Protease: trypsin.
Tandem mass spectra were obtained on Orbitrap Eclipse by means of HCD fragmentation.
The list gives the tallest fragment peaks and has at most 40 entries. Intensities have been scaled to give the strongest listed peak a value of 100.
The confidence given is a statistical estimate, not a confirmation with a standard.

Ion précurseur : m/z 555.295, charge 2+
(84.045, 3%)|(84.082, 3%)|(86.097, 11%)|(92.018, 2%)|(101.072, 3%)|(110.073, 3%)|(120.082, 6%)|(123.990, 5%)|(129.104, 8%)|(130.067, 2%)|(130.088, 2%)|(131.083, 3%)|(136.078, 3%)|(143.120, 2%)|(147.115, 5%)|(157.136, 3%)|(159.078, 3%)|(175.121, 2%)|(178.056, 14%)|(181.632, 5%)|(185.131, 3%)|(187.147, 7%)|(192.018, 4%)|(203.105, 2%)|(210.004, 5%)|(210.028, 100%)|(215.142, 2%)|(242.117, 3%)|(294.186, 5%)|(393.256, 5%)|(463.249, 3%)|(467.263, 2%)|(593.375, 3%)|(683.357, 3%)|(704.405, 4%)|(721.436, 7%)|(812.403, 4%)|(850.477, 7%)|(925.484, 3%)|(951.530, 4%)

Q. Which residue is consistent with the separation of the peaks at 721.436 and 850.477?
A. A residue mass of 129.043, that of glutamate (E), matches the observed gap of 129.041.

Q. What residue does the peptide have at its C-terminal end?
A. K (lysine).

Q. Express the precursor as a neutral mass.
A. Evaluating 2 × (m/z − 1.00728) gives 1108.575 Da.

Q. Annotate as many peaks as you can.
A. 84.045 imm(E-H2O), 84.082 imm(K-NH3), 86.097 imm(L/I), 101.072 imm(Q), 120.082 imm(F), 129.104 y1-H2O, 130.088 y1-NH3, 131.083 a2, 147.115 y1, 159.078 b2, 242.117 b3-H2O, 294.186 y2, 393.256 y3, 467.263 y8-H2O++, 593.375 y5, 704.405 y6-NH3, 721.436 y6, 850.477 y7, 951.530 y8

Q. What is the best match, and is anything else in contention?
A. ASTEQSIVFK [confident]

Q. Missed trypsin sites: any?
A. The peptide contains none.

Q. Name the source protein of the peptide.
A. Crystallin beta-gamma domain containing 1 (Crybg1, A0A0G2JG52), residues 1138 to 1147.

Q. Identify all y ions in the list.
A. y1, y2, y3, y5, y6, y7 and y8.

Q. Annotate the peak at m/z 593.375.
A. Assignment for m/z 593.375: y5, i.e. the last 5 residues (SIVFK), charge 1+.